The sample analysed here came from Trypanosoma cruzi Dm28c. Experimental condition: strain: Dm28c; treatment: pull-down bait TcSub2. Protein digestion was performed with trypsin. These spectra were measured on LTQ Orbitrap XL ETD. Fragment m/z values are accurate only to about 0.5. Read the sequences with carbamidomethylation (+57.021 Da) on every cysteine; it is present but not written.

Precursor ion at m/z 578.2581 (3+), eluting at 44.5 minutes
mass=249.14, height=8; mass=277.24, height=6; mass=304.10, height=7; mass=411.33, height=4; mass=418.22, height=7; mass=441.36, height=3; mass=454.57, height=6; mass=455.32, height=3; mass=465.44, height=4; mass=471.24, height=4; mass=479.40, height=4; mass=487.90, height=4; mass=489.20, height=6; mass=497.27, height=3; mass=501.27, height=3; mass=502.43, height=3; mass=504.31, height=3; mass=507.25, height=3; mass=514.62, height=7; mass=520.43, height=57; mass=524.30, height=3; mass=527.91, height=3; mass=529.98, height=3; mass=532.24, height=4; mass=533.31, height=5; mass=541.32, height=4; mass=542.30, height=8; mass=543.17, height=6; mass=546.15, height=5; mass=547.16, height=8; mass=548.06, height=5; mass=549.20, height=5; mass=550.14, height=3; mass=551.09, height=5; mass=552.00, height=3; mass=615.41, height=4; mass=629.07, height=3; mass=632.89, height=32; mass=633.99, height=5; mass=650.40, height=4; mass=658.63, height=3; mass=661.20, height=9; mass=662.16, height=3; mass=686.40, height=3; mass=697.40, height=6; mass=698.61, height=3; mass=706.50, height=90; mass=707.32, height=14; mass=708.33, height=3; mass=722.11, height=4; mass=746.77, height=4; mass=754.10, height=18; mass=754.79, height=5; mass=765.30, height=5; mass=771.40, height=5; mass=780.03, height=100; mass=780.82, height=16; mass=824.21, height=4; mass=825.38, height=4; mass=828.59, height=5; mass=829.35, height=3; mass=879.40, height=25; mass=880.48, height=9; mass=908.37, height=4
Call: SSFFDKISCDQQDR - secure
Modifications: only the fixed ones; Precursor error: +0.1 ppm; Explained intensity: 50%; Bonds covered: 6 of 13; Protein match: Kinesin (TCDM_02002, V5BN65); Residues: 268-281; Taxon: Trypanosoma cruzi
Fragment annotation: y(3) = 418.22, y(5) = 661.20, y(7) = 908.37, y(10) 2+ = 632.89, y(11) 2+ = 706.50, y(12) 3+ = 520.43, b(7) = 825.38, y(12) 2+ or b(13) 2+ = 780.03, y(5) 13C = 662.16